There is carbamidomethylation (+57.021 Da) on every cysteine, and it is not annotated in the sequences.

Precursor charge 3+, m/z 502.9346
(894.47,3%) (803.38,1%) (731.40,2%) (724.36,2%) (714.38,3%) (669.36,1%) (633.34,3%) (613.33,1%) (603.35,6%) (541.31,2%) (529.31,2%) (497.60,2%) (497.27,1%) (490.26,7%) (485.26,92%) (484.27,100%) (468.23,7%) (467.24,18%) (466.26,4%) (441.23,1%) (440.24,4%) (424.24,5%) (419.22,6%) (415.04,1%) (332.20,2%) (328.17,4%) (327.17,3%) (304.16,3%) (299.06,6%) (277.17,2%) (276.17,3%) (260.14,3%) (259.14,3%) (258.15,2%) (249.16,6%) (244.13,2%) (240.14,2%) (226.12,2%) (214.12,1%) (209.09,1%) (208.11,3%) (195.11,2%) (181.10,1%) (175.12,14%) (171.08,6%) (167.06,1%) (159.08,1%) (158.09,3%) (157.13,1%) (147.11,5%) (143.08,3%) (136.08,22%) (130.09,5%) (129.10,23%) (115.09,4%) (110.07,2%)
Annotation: 129.10 = y1-18, 130.09 = y1-17, 136.08 = immonium Y, 143.08 = a2, 147.11 = y1, 171.08 = b2, 214.12 = a3, 332.20 = y3, 419.22 = y4, 490.26 = y5, 497.27 = precursor-17^3, 603.35 = y6, 613.33 = b6, 633.34 = y11^2, 714.38 = y7-17, 731.40 = y7, 894.47 = y8
First choice: (+27.99)-AAAKDKYQLASGQK
Match probability: 65%
Competing matches: something unlisted (35%)
Observed mass: 1505.782 Da

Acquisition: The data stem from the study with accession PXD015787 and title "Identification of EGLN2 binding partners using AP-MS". Organism(s): Homo sapiens. The sample: material: cell lysate GST pull-down; extract: GST affinity purification, tryptic peptides. The digesting enzyme was trypsin. Fragmentation: HCD; instrument: Q Exactive.